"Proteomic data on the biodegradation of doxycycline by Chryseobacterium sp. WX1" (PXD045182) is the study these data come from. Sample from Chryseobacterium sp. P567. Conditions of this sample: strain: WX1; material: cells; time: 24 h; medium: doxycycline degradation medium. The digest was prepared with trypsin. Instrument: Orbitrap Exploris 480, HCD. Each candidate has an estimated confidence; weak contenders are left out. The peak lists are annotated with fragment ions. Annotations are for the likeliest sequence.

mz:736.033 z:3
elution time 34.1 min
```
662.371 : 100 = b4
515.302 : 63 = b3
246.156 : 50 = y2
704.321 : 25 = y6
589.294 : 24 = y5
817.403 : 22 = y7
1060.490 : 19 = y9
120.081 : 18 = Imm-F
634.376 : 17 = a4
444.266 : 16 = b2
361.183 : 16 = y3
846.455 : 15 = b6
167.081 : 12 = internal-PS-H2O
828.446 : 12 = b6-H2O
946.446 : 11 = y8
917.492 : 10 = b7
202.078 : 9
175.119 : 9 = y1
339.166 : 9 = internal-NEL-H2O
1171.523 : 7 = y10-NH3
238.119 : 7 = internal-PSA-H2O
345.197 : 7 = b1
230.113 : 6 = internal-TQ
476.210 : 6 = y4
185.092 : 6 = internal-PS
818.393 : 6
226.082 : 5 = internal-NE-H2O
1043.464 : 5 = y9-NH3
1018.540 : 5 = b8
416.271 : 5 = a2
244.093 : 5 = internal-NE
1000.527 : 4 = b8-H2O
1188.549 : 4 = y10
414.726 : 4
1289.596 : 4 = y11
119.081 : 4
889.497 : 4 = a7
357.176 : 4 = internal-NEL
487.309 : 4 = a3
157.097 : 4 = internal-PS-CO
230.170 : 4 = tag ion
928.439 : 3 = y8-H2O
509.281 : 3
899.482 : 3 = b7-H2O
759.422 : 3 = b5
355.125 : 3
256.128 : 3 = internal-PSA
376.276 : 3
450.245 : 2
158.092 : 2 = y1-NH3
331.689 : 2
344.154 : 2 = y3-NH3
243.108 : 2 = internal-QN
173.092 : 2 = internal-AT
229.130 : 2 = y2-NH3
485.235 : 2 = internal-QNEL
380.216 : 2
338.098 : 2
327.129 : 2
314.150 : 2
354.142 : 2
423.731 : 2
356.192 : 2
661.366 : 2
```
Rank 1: [TMT6plex]-DVAFPSATQNELDLDDAR
Assignment confidence: 0.99
Modifications: a TMT 6/10/11-plex tag on the N-terminus
Monoisotopic mass: 2205.0752 Da
Share of listed intensity explained: 92%
Cleavages seen: 17 of 17
From protein: Glutamate dehydrogenase (EU348_18330, A0A411DRP5)
Precursor neutral mass: 2205.077 Da
Peptide ends: one end was not made by the enzyme
Residues whose order the peaks leave open: none